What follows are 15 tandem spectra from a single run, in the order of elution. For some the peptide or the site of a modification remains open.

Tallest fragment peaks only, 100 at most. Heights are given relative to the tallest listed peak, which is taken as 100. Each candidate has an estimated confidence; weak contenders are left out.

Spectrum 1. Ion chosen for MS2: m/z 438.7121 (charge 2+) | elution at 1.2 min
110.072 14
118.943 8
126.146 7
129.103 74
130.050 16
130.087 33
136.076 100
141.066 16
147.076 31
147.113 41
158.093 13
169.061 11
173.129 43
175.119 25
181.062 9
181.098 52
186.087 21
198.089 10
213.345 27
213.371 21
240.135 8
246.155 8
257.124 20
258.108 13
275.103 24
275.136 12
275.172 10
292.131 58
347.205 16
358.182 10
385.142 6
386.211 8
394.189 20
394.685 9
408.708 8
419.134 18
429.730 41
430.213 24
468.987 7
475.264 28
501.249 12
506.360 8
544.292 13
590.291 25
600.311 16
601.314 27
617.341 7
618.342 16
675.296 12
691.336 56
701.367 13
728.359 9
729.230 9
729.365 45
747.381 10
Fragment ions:
175.12  y1 +R
246.16  y2 +A
347.21  y3 +T
475.26  y4 +Q
590.29  y5 +D
691.34  y6 +T
186.09  b2 +AN
394.19  y7-H2O++
394.69  y7-NH3++
169.06  b2-NH3
385.14  b4-NH3
158.09  a2
Rank 1: ANTDQTAR
Assignment confidence: 99%
Lower-ranked matches: n/a
Bonds covered: 6 of 7; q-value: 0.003; From protein: Neutral ceramidase (asah2, Q5W7F1); Protein positions: 83-90; Termini: one end was not made by the enzyme

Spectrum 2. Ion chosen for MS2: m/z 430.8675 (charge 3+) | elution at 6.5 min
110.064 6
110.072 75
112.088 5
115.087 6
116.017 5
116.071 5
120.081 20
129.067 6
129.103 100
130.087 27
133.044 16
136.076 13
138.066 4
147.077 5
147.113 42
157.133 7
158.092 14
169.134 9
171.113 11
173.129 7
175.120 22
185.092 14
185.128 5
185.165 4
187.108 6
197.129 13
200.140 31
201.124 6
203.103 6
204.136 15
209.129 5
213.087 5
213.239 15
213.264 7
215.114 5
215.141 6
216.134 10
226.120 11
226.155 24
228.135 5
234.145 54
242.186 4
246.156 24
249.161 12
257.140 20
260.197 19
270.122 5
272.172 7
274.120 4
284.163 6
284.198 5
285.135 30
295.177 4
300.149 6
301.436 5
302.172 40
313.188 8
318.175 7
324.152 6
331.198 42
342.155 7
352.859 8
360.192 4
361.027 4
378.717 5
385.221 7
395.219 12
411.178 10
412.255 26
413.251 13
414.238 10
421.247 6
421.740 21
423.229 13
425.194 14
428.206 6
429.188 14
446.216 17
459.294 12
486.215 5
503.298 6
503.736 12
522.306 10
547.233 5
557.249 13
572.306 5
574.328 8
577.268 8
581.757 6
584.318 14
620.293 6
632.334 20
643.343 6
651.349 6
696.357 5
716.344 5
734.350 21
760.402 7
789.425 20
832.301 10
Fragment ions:
147.11  y1 +K
234.15  y2 +S
331.20  y3 +P
459.29  y4 +K
734.35  y6 +C(+57.02)D
503.74  y9++ +GSQ
577.27  y10++ +F
285.14  b2 +HF
342.16  b3 +G
429.19  b4 +S
557.25  b5 +Q
832.30  b7 +C(+57.02)D
129.10  y1-H2O
130.09  y1-NH3
216.13  y2-H2O
313.19  y3-H2O
716.34  y6-H2O
411.18  b4-H2O
270.12  b5-H2O++
257.14  a2
425.19  p-NH3+++
110.07  imm(H)
120.08  imm(F)
133.04  imm(C(cam))
Rank 1: HFGSQC(+57.02)DKPSK
Assignment confidence: 99%
Lower-ranked matches: n/a
Bonds covered: 9 of 10; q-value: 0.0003; From protein: NADH dehydrogenase [ubiquinone] 1 alpha subcomplex subunit 8 (ndufa8, Q6PC22); Protein positions: 31-41; Termini: one end was not made by the enzyme

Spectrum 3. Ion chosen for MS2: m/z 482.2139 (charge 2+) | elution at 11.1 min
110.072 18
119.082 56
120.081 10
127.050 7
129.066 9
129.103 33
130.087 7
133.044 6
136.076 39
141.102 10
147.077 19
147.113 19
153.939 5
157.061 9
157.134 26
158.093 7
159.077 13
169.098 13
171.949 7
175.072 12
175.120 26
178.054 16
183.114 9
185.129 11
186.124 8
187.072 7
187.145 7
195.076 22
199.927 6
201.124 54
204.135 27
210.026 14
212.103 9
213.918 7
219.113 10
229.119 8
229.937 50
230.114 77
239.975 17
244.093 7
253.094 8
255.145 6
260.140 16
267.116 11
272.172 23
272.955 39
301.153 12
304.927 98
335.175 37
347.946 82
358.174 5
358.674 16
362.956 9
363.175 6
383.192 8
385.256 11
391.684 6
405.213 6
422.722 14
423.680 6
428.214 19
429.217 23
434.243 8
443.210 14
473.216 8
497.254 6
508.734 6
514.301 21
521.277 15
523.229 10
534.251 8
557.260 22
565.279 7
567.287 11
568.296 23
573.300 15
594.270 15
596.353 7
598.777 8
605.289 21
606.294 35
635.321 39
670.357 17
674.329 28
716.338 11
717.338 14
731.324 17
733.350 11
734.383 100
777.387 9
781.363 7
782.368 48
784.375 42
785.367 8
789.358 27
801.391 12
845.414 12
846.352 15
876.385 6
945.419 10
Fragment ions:
175.12  y1 +R
272.17  y2 +P
385.26  y3 +L
514.30  y4 +E
674.33  y5 +C(+57.02)
789.36  y6 +D
876.39  y7 +S
175.07  b2 +SS
158.09  y1-NH3
255.15  y2-NH3
157.06  b2-H2O
147.08  a2
133.04  imm(C(cam))
Rank 1: SSDC(+57.02)ELPR
Assignment confidence: 90%
Lower-ranked matches: n/a
Bonds covered: 7 of 7; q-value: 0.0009; From protein: Sodium channel protein type 4 subunit alpha B (scn4ab, Q20JQ7); Protein positions: 724-731; Termini: one end was not made by the enzyme

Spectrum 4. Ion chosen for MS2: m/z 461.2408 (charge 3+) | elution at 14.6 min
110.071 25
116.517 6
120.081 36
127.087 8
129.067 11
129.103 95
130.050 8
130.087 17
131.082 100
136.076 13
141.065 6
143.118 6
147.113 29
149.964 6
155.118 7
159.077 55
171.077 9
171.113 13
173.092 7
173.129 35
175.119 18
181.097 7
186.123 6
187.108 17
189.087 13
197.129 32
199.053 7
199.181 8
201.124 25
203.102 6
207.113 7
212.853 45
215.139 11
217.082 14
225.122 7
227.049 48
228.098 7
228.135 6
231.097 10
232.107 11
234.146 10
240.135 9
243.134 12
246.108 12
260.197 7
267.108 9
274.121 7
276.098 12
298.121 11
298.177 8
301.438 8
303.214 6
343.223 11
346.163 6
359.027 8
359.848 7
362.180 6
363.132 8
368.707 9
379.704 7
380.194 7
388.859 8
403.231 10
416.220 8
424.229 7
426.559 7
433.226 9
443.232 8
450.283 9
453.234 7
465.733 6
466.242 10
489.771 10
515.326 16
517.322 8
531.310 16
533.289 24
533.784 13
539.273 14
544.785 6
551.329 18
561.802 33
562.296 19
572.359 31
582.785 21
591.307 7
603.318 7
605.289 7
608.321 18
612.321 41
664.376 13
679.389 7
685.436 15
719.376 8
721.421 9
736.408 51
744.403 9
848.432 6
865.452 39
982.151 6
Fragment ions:
147.11  y1 +K
303.21  y2 +R
450.28  y3 +F
551.33  y4 +T
679.39  y5 +Q
736.41  y6 +G
368.71  y6++
865.45  y7 +E
433.23  y7++
489.77  y8++ +L
533.29  y9++ +S
561.80  y10++ +G
612.32  y11++ +T
159.08  b2 +SA
129.10  y1-H2O
130.09  y1-NH3
719.38  y6-NH3
848.43  y7-NH3
424.23  y7-H2O++
603.32  y11-H2O++
141.07  b2-H2O
131.08  a2
228.10  int(TGS-H2O)
246.11  int(TGS)
120.08  imm(F)
Rank 1: SATGSLEGQTFRK
Assignment confidence: 99%
Lower-ranked matches: n/a
Bonds covered: 11 of 12; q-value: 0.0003; From protein: Cathepsin L.1 isoform X1 (ctsl.1, A0A8M2B577); Protein positions: 146-158; Termini: one end was not made by the enzyme

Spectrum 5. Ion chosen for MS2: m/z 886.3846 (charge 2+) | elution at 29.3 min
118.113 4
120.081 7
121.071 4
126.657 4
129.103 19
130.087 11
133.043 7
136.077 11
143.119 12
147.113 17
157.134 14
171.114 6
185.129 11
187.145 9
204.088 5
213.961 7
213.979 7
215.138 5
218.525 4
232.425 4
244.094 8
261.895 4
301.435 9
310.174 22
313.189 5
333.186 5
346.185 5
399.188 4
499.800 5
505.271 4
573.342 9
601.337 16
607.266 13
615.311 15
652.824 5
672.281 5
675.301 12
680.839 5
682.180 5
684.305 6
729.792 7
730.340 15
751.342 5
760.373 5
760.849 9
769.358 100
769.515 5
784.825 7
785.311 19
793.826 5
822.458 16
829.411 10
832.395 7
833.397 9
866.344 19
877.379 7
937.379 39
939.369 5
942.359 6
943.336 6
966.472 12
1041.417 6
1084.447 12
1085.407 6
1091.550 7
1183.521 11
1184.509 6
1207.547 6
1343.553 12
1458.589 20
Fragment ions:
147.11  y1 +K
310.17  y2 +Y
615.31  y5 +GTF
730.34  y6 +D
829.41  y7 +V
966.47  y8 +H
1183.52  y10 +GC(+57.02)
1343.55  y11 +C(+57.02)
672.28  y11++
1458.59  y12 +D
729.79  y12++
793.83  y13++ +Q
185.13  b2 +AL
313.19  b3 +Q
942.36  b8
1041.42  b9 +V
129.10  y1-H2O
130.09  y1-NH3
784.83  y13-H2O++
785.31  y13-NH3++
157.13  a2
877.38  p-NH3++
120.08  imm(F)
133.04  imm(C(cam))
136.08  imm(Y)
Rank 1: ALQDC(+57.02)GC(+57.02)HVDGTFYK with an M+1 precursor
Assignment confidence: 99%
Lower-ranked matches: n/a
Bonds covered: 10 of 14; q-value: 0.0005; From protein: IgGFc-binding protein (si:dkey-65b12.6, A0A8M6YYG1)

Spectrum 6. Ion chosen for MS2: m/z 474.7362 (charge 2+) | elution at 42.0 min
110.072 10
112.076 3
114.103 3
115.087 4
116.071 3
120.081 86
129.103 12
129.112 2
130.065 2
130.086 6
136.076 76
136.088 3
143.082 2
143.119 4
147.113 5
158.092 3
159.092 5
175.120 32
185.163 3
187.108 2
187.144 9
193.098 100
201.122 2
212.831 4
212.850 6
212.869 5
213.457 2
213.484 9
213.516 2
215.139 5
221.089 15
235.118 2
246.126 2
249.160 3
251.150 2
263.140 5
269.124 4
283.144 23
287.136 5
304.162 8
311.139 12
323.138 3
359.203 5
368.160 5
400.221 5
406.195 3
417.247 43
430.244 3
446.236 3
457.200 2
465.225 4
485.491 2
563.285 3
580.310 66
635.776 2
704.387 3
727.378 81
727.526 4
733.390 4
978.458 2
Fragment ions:
175.12  y1 +R
304.16  y2 +E
417.25  y3 +I
580.31  y4 +Y
727.38  y5 +F
221.09  b2 +GY
368.16  b3 +F
158.09  y1-NH3
287.14  y2-NH3
400.22  y3-NH3
563.29  y4-NH3
193.10  a2
465.23  p-H2O++
283.14  int(YF-CO)
311.14  int(YF)
406.20  int(YIE)
120.08  imm(F)
136.08  imm(Y)
Rank 1: GYFYIER with an M+1 precursor
Assignment confidence: 98%
Lower-ranked matches: n/a
Bonds covered: 5 of 6; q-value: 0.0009; From protein: Pro-cathepsin H (ctsh, Q6NWF2); Protein positions: 306-312

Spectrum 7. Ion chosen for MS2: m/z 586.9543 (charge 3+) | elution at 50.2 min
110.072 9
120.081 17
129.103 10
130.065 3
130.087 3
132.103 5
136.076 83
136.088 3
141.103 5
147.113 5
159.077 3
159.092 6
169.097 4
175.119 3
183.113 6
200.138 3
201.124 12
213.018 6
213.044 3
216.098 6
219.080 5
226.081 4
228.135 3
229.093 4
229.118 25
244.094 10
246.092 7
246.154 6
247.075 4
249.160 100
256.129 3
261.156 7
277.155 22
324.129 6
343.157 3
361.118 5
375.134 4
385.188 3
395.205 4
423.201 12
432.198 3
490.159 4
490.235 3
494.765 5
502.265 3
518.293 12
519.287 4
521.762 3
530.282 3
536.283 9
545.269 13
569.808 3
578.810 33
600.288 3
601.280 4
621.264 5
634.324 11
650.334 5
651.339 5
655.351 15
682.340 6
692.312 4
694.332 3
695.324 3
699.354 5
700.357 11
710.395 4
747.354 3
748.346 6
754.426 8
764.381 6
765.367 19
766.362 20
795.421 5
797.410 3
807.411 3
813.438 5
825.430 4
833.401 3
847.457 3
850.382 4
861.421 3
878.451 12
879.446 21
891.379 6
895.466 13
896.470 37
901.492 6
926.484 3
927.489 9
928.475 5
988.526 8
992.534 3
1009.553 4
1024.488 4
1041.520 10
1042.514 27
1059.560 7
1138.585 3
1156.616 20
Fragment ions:
147.11  y1 +K
261.16  y3 +GG
518.29  y6 +GTV
655.35  y7 +H
754.43  y8 +V
901.49  y9 +F
988.53  y10 +S
494.77  y10++
1059.56  y11 +A
530.28  y11++
1156.62  y12 +P
578.81  y12++
700.36  y14++ +NE
229.12  b2 +ID
129.10  y1-H2O
130.09  y1-NH3
521.76  y11-NH3++
1138.59  y12-H2O
569.81  y12-H2O++
634.32  y13-H2O++
201.12  a2
256.13  int(PAS)
361.12  int(DMN)
375.13  int(MNE)
395.21  int(VHGT)
490.16  int(DMNE)
502.27  int(PASFV)
110.07  imm(H)
120.08  imm(F)
Rank 1: IDMNEPASFVHGTVGGK
Assignment confidence: 99%
Lower-ranked matches: n/a
Bonds covered: 11 of 16; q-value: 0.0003; From protein: Sucrase-isomaltase, intestinal (si, A0AC58HWA7); Protein positions: 1375-1391; Termini: one end was not made by the enzyme

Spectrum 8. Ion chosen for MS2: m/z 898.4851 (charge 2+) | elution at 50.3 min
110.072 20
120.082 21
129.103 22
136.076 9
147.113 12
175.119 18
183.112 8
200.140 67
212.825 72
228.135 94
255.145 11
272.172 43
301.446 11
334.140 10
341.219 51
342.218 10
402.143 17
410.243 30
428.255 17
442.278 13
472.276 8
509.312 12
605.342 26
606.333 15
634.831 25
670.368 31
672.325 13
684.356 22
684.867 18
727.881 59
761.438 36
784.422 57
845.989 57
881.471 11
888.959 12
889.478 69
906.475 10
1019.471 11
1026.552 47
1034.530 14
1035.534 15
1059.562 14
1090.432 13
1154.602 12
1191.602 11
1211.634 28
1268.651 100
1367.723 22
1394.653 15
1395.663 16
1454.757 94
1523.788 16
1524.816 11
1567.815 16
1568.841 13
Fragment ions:
175.12  y1 +R
272.17  y2 +P
442.28  y4 +GL
605.34  y5 +Y
761.44  y7 +GV
1026.55  y9 +HQ
1154.60  y10 +Q
1211.63  y11 +G
1268.65  y12 +G
634.83  y12++
1367.72  y13 +V
684.36  y13++
1454.76  y14 +S
727.88  y14++
784.42  y15++ +I
228.14  b2 +NL
341.22  b3 +I
428.26  b4 +S
906.48  b9
1034.53  b10 +Q
1523.79  b15
255.15  y2-NH3
410.24  b4-H2O
509.31  b5-H2O
200.14  a2
110.07  imm(H)
136.08  imm(Y)
1035.53  b10 isotope
Rank 1: NLISVGGQHQGVYGLPR with an M+1 precursor
Assignment confidence: 99%
Lower-ranked matches: n/a
Bonds covered: 13 of 16; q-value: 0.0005; From protein: Palmitoyl-protein thioesterase 1 (ppt1, F1R8J6); Protein positions: 132-148

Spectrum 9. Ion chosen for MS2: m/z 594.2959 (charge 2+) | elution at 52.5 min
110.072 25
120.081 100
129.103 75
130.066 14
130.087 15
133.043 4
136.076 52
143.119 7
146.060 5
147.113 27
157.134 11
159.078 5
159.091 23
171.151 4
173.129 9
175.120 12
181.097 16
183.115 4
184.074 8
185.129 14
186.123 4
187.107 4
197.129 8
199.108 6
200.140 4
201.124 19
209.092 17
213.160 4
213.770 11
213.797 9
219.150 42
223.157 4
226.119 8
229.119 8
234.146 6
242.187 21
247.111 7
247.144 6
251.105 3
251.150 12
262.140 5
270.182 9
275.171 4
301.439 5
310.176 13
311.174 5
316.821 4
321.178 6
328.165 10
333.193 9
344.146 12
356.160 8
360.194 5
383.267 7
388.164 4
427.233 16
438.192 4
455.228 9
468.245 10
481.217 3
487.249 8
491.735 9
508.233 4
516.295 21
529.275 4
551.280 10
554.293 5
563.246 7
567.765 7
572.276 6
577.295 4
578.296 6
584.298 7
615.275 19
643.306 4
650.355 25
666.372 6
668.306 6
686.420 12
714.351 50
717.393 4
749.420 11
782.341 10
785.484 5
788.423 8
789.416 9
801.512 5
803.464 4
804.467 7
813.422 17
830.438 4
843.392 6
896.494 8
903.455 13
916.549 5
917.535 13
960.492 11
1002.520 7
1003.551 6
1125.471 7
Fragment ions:
147.11  y1 +K
234.15  y2 +S
321.18  y3 +S
468.25  y4 +F
615.28  y5 +M(+15.99)
714.35  y6 +V
813.42  y7 +V
960.49  y8 +F
529.28  y9++ +P
129.10  y1-H2O
130.09  y1-NH3
551.28  y5-CH4SO
650.36  y6-CH4SO
749.42  y7-CH4SO
896.49  y8-CH4SO
209.09  b2-H2O
356.16  b3-H2O
455.23  b4-H2O
554.29  b5-H2O
199.11  a2
120.08  imm(F)
Rank 1: EPFVVM(+15.99)FSSK with an M+1 precursor
Assignment confidence: 99%
Lower-ranked matches: n/a
Bonds covered: 9 of 9; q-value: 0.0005; From protein: Deoxyribonuclease-1 isoform X1 (dnase1, A0AC58ILR1); Protein positions: 132-141

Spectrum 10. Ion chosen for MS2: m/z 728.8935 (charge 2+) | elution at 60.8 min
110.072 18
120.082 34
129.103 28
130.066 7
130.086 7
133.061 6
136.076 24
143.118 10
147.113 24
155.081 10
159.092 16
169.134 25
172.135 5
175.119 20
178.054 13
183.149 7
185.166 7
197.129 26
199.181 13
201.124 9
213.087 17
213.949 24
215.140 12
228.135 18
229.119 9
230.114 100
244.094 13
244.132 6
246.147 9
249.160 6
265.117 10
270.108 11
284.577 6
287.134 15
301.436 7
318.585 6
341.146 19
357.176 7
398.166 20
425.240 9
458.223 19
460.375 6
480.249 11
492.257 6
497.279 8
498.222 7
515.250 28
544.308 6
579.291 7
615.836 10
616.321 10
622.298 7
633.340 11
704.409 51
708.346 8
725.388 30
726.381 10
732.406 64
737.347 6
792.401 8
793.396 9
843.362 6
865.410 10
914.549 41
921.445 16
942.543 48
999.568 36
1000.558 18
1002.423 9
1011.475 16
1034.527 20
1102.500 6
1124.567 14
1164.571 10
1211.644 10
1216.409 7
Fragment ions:
246.15  y2 +QV
458.22  y4 +PD
515.25  y5 +G
725.39  y7 +PI
633.34  b5
732.41  b6 +V
942.54  b8 +PI
999.57  b9 +G
1211.64  b11 +PD
228.14  y2-H2O
229.12  y2-NH3
498.22  y5-NH3
616.32  b5-NH3
704.41  a6
914.55  a8
270.11  int(GPD)
341.15  int(PDQ)
480.25  int(PIGPD)
120.08  imm(F)
Rank 1: RFIESVPIGPDQV
Assignment confidence: 80%
Lower-ranked matches: n/a

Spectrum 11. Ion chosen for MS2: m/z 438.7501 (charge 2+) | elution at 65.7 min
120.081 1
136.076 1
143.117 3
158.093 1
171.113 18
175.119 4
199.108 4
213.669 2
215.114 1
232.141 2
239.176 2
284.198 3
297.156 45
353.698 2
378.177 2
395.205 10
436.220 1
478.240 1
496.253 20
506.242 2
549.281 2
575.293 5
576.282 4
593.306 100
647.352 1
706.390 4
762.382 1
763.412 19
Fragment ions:
175.12  y1 +R
232.14  y2 +G
395.21  y3 +Y
496.25  y4 +T
593.31  y5 +P
297.16  y5++
706.39  y6 +L
353.70  y6++
763.41  y7 +G
171.11  b2 +LG
284.20  b3 +L
158.09  y1-NH3
215.11  y2-NH3
378.18  y3-NH3
478.24  y4-H2O
575.29  y5-H2O
576.28  y5-NH3
143.12  a2
199.11  int(PT)
136.08  imm(Y)
Rank 1: LGLPTYGR
Assignment confidence: 99%
Lower-ranked matches: n/a
Bonds covered: 7 of 7; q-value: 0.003; From protein: chitinase (chia.1, Q7ZVF1); Protein positions: 263-270; Termini: one end was not made by the enzyme

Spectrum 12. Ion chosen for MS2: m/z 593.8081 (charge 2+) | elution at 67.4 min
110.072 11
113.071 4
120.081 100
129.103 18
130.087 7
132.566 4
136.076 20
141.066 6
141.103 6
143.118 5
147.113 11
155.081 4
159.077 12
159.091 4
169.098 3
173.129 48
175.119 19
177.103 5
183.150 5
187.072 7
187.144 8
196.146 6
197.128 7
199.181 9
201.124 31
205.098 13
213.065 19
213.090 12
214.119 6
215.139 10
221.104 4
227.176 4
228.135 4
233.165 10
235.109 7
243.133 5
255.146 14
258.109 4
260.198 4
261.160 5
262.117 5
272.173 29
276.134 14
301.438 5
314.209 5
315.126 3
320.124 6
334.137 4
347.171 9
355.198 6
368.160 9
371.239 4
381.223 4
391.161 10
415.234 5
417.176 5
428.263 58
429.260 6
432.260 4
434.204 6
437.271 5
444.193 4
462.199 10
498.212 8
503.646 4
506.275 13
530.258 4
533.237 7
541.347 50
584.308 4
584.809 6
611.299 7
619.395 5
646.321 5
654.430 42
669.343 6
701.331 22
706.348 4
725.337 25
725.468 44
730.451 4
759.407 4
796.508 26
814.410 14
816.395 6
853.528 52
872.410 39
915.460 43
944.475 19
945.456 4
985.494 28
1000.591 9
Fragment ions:
175.12  y1 +R
498.21  y3 +C(+57.02)Y
611.30  y4 +L
725.34  y5 +N
872.41  y6 +F
985.49  y7 +I
201.12  b2 +SI
314.21  b3 +I
173.13  a2
584.31  p-H2O++
120.08  imm(F)
136.08  imm(Y)
584.81  p-H2O++ isotope
Rank 1: SIIFNLC(+57.02)YR with an M+1 precursor
Assignment confidence: 99%
Lower-ranked matches: n/a
Bonds covered: 6 of 8; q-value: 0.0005; From protein: Galectin (lgals9l1, Q6PBV2); Protein positions: 210-218

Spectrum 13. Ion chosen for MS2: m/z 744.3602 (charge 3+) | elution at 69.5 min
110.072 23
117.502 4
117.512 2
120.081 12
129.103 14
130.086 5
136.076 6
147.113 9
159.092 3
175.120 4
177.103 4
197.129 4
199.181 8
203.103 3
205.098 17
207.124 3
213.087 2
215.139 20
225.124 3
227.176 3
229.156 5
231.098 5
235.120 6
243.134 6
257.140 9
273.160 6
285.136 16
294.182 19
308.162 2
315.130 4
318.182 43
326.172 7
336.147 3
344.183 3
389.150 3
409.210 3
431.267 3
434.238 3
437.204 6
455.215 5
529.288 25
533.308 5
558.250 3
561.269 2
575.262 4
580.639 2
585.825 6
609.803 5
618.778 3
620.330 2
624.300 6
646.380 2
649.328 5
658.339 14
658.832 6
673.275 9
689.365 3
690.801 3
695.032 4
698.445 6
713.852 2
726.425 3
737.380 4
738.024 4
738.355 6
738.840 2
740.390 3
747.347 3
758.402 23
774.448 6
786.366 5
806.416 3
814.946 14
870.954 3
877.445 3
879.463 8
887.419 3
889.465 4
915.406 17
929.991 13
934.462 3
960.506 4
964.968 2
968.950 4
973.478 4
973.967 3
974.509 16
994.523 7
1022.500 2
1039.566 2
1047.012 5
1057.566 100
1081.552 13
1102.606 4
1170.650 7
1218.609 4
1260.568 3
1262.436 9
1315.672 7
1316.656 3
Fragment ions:
147.11  y1 +K
294.18  y2 +F
409.21  y3 +D
624.30  y6 +GGT
737.38  y7 +L
994.52  y10 +GSL
1081.55  y11 +S
1218.61  y12 +H
609.80  y12++
1315.67  y13 +P
658.34  y13++
973.48  y18++
1047.01  y19++ +F
285.14  b2 +HF
558.25  b4 +C(+57.02)L
673.28  b5 +D
786.37  b6 +I
915.41  b7 +E
575.26  b9++ +PH
618.78  b10++ +S
690.80  b12++ +GS
747.35  b13++ +L
968.95  b18++
129.10  y1-H2O
130.09  y1-NH3
649.33  y13-H2O++
713.85  y14-H2O++
964.97  y18-NH3++
257.14  a2
738.02  p-H2O+++
738.36  p-NH3+++
389.15  int(C(+57.02)LD)
455.22  int(DIEP)
110.07  imm(H)
120.08  imm(F)
Rank 1: HFC(+57.02)LDIEPHSGSLLGGTDFK with an M+1 precursor
Assignment confidence: 99%
Lower-ranked matches: n/a
Bonds covered: 15 of 19; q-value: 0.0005; From protein: Sushi domain-containing protein 2 isoform X1 (susd2, A0AC58JNN6); Protein positions: 55-74

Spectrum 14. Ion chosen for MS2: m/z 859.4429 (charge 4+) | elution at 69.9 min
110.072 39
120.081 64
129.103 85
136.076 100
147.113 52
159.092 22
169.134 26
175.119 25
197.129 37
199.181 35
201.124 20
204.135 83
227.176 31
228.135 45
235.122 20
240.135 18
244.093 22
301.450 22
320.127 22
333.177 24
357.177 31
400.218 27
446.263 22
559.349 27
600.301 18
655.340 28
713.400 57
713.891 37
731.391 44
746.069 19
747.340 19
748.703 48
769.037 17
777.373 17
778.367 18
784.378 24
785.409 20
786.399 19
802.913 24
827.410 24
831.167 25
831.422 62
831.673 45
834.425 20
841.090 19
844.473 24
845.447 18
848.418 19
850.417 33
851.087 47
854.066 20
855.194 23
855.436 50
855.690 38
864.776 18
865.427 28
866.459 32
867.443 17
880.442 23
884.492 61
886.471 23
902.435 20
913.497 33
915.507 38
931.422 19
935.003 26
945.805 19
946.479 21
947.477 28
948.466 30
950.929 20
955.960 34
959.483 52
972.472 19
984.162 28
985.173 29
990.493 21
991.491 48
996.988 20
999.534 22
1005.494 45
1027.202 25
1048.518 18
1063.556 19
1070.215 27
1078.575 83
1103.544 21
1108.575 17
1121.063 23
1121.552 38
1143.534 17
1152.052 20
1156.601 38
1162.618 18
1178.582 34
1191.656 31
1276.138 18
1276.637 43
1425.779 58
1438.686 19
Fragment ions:
147.11  y1 +K
204.14  y2 +G
333.18  y3 +E
446.26  y4 +L
559.35  y5 +I
731.39  y7 +GD
844.47  y8 +I
915.51  y9 +A
1078.58  y10 +Y
1191.66  y11 +I
1425.78  y13 +PH
713.40  y13++
1063.56  y19++
1121.06  y20++ +D
1276.14  y23++ +PVN
851.09  y23+++
945.81  y26+++ +GKV
984.16  y27+++ +N(+0.98)
831.17  y30++++ +NEK
228.14  b2 +IN
357.18  b3 +E
600.30  b5 +KN(+0.98)
785.41  b7 +GK
884.49  b8 +V
655.34  b12++
784.38  b14++ +EE
848.42  b15++ +Q
955.96  b17++ +TN
1005.49  b18++ +V
748.70  b20+++ +PH
786.40  b21+++ +I
1438.69  b26++
959.48  b26+++
129.10  y1-H2O
990.49  y18-NH3++
866.46  b8-H2O
867.44  b8-NH3
996.99  b18-NH3++
855.19  p-NH3++++
169.13  int(VP-CO)
197.13  int(VP)
199.18  int(IL-CO)
227.18  int(IL)
235.12  int(PH)
244.09  int(NE)
400.22  int(N(+0.98)GKV)
110.07  imm(H)
136.08  imm(Y)
831.42  y30++++ isotope
831.67  y30++++ 2nd isotope
1276.64  y23++ isotope
Rank 1: INEKN(+0.98)GKVPVNDEEQTNVPHIYAIGDILEGK
Assignment confidence: 98%
Lower-ranked matches: n/a
Bonds covered: 23 of 30; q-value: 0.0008; From protein: thioredoxin-disulfide reductase (NADPH) (txnrd3, A0A8M1PCD1); Protein positions: 412-442

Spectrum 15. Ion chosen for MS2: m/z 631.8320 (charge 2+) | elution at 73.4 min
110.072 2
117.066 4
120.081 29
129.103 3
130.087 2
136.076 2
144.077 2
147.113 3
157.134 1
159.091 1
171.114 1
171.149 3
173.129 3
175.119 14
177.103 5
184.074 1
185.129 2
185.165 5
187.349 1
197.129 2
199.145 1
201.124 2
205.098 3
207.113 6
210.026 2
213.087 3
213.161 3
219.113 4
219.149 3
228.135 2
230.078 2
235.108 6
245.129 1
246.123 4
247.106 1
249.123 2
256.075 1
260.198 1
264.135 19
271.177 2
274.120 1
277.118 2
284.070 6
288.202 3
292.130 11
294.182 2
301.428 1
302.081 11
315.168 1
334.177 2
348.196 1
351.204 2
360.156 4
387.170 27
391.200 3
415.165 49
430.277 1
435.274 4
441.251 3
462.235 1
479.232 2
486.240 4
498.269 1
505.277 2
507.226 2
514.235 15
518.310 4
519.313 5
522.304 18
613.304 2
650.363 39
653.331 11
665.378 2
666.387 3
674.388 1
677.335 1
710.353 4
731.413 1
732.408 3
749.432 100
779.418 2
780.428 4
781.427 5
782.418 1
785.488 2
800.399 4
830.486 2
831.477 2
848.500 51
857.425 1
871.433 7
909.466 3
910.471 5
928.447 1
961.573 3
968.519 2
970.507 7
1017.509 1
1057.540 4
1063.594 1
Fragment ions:
175.12  y1 +R
288.20  y2 +I
435.27  y3 +F
522.30  y4 +S
650.36  y5 +Q
749.43  y6 +V
848.50  y7 +V
302.08  b3 +C(+39.99)SA
415.17  b4 +L
514.24  b5 +V
613.30  b6 +V
271.18  y2-NH3
505.28  y4-NH3
732.41  y6-NH3
830.49  y7-H2O
831.48  y7-NH3
284.07  b3-H2O
387.17  a4
486.24  a5
157.13  int(AL-CO)
171.15  int(VV-CO)
185.13  int(AL)
185.17  int(LV-CO)
199.15  int(VV)
207.11  int(SF-CO)
213.16  int(LV)
228.14  int(VQ)
235.11  int(SF)
315.17  int(VQS)
462.24  int(VQSF)
120.08  imm(F)
Rank 1: C(+39.99)SALVVQSFIR
Assignment confidence: 70%
Lower-ranked matches: n/a

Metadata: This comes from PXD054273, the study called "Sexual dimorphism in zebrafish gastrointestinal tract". The analysed material came from Danio rerio. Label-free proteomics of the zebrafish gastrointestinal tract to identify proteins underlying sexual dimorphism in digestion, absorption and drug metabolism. Peptides were generated by digestion with trypsin. Fragment spectra were generated by HCD and measured on Q Exactive HF.